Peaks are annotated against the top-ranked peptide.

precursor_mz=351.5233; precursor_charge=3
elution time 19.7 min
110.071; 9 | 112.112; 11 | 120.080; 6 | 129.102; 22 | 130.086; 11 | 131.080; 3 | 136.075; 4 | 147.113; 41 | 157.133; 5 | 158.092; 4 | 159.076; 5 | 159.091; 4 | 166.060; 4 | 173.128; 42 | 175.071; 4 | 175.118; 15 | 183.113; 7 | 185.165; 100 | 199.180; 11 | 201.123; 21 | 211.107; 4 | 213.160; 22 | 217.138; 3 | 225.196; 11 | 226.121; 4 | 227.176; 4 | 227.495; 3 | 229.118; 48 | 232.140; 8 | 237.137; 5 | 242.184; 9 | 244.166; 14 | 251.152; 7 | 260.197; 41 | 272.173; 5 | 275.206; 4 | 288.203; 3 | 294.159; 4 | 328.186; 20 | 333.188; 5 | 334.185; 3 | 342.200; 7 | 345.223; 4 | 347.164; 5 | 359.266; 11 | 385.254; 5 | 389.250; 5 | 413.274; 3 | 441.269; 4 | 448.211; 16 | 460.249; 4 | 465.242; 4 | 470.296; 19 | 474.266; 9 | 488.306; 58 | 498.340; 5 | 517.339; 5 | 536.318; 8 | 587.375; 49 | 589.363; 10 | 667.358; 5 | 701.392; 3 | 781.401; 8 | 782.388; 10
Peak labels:
y1 +K: 147.113
y2 +K: 275.206
y3 +N: 389.250
y4 +F: 536.318
y5 +M: 667.358
y5++: 334.185
y6 +N: 781.401
b2 +AS: 159.076
y1-H2O: 129.102
y1-NH3: 130.086
a2: 131.080
a3: 244.166
imm. F: 120.080
Interpretation: ASLNMFNKK - strong, 90%
Modified residues: none
Elemental formula: C46H77N13O13S
Theoretical neutral mass: 1051.5485 Da
Precursor mass error: -0.4 ppm
Backbone bonds with an ion: 7 of 8
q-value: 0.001
Source protein: Hydroxymethylglutaryl-CoA synthase, mitochondrial (HMGCS2, Q2KIE6)
Position in protein: 359-367
Residues whose order the peaks leave open: A1-S2

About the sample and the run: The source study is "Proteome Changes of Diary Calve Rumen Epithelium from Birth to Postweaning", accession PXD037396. This sample is of Bos taurus origin. Recorded for this sample: strain: Holstein; material: rumen epithelium. Proteolysis: trypsin. Precursors were fragmented using HCD; instrument: Q Exactive HF.